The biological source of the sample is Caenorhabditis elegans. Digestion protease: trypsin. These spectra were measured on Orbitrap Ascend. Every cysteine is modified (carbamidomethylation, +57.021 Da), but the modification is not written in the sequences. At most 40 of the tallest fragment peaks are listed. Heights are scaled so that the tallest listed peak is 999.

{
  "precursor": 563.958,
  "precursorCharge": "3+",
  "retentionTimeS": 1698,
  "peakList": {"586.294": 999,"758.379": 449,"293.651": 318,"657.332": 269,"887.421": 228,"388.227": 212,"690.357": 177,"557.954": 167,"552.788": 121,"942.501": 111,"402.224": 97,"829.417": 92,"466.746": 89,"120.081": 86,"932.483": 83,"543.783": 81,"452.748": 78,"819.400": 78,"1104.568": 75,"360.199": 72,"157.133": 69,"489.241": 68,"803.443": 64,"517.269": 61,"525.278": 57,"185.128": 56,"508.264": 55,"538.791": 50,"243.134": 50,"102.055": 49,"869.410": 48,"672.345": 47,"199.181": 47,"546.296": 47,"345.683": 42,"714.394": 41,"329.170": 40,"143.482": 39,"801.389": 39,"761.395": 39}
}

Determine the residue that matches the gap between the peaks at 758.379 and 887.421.
gap=129.042; residue=glutamate (E); residue mass=129.043

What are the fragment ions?
y3 360.20; y4 489.24; y5 586.29; y5²⁺ 293.65; y6 657.33; y6²⁺ 329.17; y7 758.38; y8 887.42; b5 690.36; b5²⁺ 345.68; b6 803.44; b6²⁺ 402.22; b7 932.48; b7²⁺ 466.75; b8²⁺ 517.27; b9 1104.57; b9²⁺ 552.79; y8-H2O 869.41; b5-H2O 672.35; b8-H2O²⁺ 508.26; b9-H2O²⁺ 543.78; precursor-H2O³⁺ 557.95; int EI 243.13; imm. E 102.06; imm. F 120.08

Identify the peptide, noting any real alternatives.
REKFEIETAPENAR (confidence 99%)

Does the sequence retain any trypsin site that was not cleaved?
2 left uncut: after R1 and K3.

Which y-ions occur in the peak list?
y3, y4, y5, y6, y7 and y8.

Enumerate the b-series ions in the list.
b5, b6, b7, b8 and b9.